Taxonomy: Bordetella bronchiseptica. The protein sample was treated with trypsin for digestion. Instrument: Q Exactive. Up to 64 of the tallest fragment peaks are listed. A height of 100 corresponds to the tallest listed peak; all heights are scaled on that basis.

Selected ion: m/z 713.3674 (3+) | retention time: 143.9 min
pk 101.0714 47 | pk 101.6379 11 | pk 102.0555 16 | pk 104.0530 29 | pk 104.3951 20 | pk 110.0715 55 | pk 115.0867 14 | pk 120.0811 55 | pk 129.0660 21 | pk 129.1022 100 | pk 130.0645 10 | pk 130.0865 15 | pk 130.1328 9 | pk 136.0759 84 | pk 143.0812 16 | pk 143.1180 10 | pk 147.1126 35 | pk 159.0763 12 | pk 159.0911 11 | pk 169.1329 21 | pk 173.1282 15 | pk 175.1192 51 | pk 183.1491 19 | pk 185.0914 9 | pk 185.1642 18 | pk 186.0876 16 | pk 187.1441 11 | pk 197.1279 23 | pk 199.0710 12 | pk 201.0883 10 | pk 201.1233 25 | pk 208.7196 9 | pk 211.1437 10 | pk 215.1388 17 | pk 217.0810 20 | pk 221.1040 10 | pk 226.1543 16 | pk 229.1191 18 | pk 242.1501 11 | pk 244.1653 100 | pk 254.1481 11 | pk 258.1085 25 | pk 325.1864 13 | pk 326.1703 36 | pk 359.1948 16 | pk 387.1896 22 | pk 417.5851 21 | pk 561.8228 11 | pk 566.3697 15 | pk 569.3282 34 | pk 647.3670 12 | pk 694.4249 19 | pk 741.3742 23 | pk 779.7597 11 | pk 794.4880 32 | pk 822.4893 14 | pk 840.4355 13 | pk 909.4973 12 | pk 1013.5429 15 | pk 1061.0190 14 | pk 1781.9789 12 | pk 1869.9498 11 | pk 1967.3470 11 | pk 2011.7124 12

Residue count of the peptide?
20 residues long.

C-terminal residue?
Lysine, K.

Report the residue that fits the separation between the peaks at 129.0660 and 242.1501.
Observed 113.0841, residue mass 113.0841, matched to leucine or isoleucine (L/I).

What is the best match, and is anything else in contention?
GAIKPVQQMSEEVGDPIDPK
Match confidence: 99%

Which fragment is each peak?
a(2) = 101.0714, E immonium = 102.0555, M immonium = 104.0530, b(2) = 129.0660, y(1)-18 = 129.1022, y(1)-17 = 130.0865, y(1) = 147.1126, y(2)-18 = 226.1543, b(3) = 242.1501, y(2) = 244.1653, internal-PVQ = 325.1864, internal-DPI = 326.1703, y(3) = 359.1948, b(6) = 566.3697, y(5) = 569.3282, b(7) = 694.4249, y(7) = 741.3742, a(8) = 794.4880, b(8) = 822.4893, y(8) = 840.4355

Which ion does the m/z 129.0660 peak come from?
Ion b(2) is the peak at m/z 129.0660: the first 2 residues (GA), charge 1+.

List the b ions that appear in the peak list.
b2, b3, b6, b7 and b8.